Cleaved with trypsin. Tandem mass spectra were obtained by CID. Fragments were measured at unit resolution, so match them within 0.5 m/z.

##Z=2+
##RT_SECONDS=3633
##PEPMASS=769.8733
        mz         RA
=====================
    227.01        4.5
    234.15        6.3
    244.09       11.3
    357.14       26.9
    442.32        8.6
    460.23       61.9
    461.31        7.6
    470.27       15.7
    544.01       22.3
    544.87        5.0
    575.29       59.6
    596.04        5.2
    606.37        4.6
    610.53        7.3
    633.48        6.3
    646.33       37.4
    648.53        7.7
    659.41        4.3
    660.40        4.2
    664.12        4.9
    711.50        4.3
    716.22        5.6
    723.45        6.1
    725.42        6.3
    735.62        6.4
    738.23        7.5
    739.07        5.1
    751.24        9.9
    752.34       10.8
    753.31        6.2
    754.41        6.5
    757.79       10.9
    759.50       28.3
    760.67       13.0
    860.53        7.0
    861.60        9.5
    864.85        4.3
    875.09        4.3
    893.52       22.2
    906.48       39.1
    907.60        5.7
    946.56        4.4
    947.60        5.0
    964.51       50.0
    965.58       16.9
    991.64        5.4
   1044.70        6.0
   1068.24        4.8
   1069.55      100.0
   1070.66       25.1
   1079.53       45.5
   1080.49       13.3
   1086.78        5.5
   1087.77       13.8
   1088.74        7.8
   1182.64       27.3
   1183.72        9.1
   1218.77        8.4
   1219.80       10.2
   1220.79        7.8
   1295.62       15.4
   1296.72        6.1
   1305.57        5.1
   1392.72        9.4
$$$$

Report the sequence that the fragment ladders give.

The neutral mass is 1537.732 Da for the 2+ precursor at m/z 769.8733.

The y series is read from the C-terminus and starts from water plus a proton (19.018):
y2 234.15: +215.13 = a gap consistent with K/Q + S, or N + T
y4 460.23: +226.08 = a gap consistent with E + P, or L/I + L/I
y5 575.29: +115.06 = D
y6 646.33: +71.04 = A
y7 759.50: +113.17 = L/I
y8 906.48: +146.98 = maybe F, or M(+15.99)
y9 1069.55: +163.07 = Y
y10 1182.64: +113.09 = L/I
y11 1295.62: +112.98 = L/I
From the last y ion up to MH+: 243.12 = a gap consistent with D + K/Q, or E + N, or G + W, or R + S

b-ion series, N-terminus onward, starting at 1.007 (a proton):
b2 244.09: +243.08 = a gap consistent with D + K/Q, or E + N, or G + W, or R + S
b3 357.14: +113.05 = L/I
b4 470.27: +113.13 = L/I
b5 633.48: +163.21 = Y
b7 893.52: +260.04 = a gap consistent with E + M, or F + L/I, or L/I + M(+15.99), or P + Y
b8 964.51: +70.99 = A
b9 1079.53: +115.02 = D
b11 1305.57: +226.04 = a gap consistent with E + P, or L/I + L/I
b12 1392.72: +87.15 = S
MH+ - H2O - last b ion: 128.01 = K/Q

Together the steps give [gap 243.08]LLY[gap 146.98]LAD[gap 226.04]S(K/Q), with each open stretch written as its mass. Read L as L or I.

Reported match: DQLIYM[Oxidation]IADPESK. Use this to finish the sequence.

DQ weighs 243.086, for the gap of 243.08.
M[Oxidation] weighs 147.035, for the gap of 146.98.
PE weighs 226.095, for the gap of 226.04.
Calculated mass 1537.733 Da; observed 1537.732 Da.

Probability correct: 0.99
Assigned peaks: 234.15 [y2] | 460.23 [y4] | 575.29 [y5] | 646.33 [y6] | 759.50 [y7] | 906.48 [y8] | 1069.55 [y9] | 1182.64 [y10] | 1295.62 [y11] | 648.53 [y11^2] | 244.09 [b2] | 357.14 [b3] | 470.27 [b4] | 633.48 [b5] | 893.52 [b7] | 964.51 [b8] | 1079.53 [b9] | 1305.57 [b11] | 1392.72 [b12] | 227.01 [b2-17] | 946.56 [b8-18] | 947.60 [b8-17] | 442.32 [a4] | 461.31 [y4 iso1] | 760.67 [y7 iso1] | 907.60 [y8 iso1] | 965.58 [b8 iso1] | 1070.66 [y9 iso1] | 1080.49 [b9 iso1] | 1183.72 [y10 iso1] | 1296.72 [y11 iso1]